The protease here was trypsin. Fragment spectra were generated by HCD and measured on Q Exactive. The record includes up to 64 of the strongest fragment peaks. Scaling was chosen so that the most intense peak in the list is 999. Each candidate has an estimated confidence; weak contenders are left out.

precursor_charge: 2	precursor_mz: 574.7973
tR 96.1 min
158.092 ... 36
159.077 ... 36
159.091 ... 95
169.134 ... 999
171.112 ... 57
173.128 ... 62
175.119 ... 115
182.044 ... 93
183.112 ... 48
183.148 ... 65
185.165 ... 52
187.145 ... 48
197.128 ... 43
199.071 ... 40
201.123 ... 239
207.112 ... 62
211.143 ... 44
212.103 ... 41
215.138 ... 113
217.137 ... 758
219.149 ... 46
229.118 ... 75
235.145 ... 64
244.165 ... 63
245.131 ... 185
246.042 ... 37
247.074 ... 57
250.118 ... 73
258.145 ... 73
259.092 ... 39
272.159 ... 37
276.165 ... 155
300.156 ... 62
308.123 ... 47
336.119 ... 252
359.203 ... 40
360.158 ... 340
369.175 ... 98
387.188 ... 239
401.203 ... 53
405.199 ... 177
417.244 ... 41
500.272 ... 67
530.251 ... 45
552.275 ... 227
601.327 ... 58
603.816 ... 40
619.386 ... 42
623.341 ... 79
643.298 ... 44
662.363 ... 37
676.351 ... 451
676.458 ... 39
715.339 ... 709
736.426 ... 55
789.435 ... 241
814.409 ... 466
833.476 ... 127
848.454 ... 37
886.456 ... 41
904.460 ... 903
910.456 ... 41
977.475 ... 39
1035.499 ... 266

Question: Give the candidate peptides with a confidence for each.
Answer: LMDITGIEEK - firm

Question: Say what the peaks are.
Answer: [(405.199, "y_3"), (676.351, "y_6"), (789.435, "y_7"), (904.460, "y_8"), (1035.499, "y_9"), (245.131, "b_2"), (360.158, "b_3"), (258.145, "y_2-H2O"), (387.188, "y_3-H2O"), (500.272, "y_4-H2O"), (886.456, "y_8-H2O"), (217.137, "a_2"), (272.159, "internal ITG"), (300.156, "internal GIE"), (401.203, "internal TGIE")]

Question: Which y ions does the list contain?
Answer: y3, y6, y7, y8 and y9.